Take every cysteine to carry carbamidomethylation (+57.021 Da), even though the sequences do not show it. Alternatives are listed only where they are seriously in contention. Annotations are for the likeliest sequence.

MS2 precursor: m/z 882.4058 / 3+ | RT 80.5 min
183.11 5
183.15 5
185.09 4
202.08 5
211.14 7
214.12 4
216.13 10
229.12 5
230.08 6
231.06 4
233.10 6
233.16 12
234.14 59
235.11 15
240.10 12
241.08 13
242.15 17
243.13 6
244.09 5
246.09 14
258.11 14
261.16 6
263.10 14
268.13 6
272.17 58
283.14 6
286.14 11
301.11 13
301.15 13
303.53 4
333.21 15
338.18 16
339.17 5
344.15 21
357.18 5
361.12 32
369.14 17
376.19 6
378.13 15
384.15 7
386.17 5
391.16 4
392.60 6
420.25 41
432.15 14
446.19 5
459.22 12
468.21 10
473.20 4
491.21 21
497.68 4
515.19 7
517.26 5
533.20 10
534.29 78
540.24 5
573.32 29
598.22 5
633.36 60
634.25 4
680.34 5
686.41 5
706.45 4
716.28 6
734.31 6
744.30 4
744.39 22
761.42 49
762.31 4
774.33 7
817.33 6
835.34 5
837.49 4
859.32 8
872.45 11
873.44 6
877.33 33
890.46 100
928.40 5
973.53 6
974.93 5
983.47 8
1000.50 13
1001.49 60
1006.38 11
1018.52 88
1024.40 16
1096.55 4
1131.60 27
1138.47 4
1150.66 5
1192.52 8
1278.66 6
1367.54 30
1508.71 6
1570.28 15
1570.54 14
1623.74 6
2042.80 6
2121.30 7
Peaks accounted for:
| m/z | ion |
|---|---|
| 234.14 | y2+ |
| 333.21 | y3+ |
| 420.25 | y4+ |
| 534.29 | y5+ |
| 633.36 | y6+ |
| 761.42 | y7+ |
| 890.46 | y8+ |
| 1018.52 | y9+ |
| 1131.60 | y10+ |
| 1278.66 | y11+ |
| 246.09 | b2+ |
| 361.12 | b3+ |
| 432.15 | b4+ |
| 533.20 | b5+ |
| 634.25 | b6+ |
| 762.31 | b7+ |
| 877.33 | b8+ |
| 1024.40 | b9+ |
| 1367.54 | b12+ |
| 216.13 | y2-H2O+ |
| 517.26 | y5-NH3+ |
| 744.39 | y7-NH3+ |
| 872.45 | y8-H2O+ |
| 873.44 | y8-NH3+ |
| 1000.50 | y9-H2O+ |
| 1001.49 | y9-NH3+ |
| 515.19 | b5-H2O+ |
| 744.30 | b7-H2O+ |
| 859.32 | b8-H2O+ |
| 1006.38 | b9-H2O+ |
| 202.08 | internal-NS |
| 214.12 | internal-VN |
| 229.12 | internal-LD |
| 230.08 | internal-ND |
| 231.06 | internal-DD |
| 233.16 | internal-FL-CO |
| 235.11 | internal-DF-CO |
| 240.10 | internal-QE-H2O |
| 242.15 | internal-LQ |
| 244.09 | internal-QD |
| 258.11 | internal-QE |
| 261.16 | internal-FL |
| 263.10 | internal-DF |
| 283.14 | internal-VNS-H2O |
| 301.11 | internal-NDA |
| 301.15 | internal-VNS |
| 339.17 | internal-EQV-H2O |
| 344.15 | internal-LDD |
| 357.18 | internal-EQV |
| 376.19 | internal-DFL |
| 378.13 | internal-DDF |
| 386.17 | internal-QEQ |
| 391.16 | internal-QDF |
| 446.19 | internal-TTQD |
| 491.21 | internal-DFLD |
Rank 1: MNDATTQDFLDDFLQEQVNSVSK, 0.99
Elemental formula: C112H173N29O43S | Calculated monoisotopic mass: 2644.1963 Da | Share of listed intensity explained: 73% | Bond coverage: 18 of 22 | Neutral mass: 2644.196 Da | Residues the ladder does not order: M1-N2, L10-D12, S22-K23

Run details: Origin (species): Schistosoma mansoni. Sample details: material: esophageal fragment; time: adult, 45 days after mouse infection. Protease used: trypsin.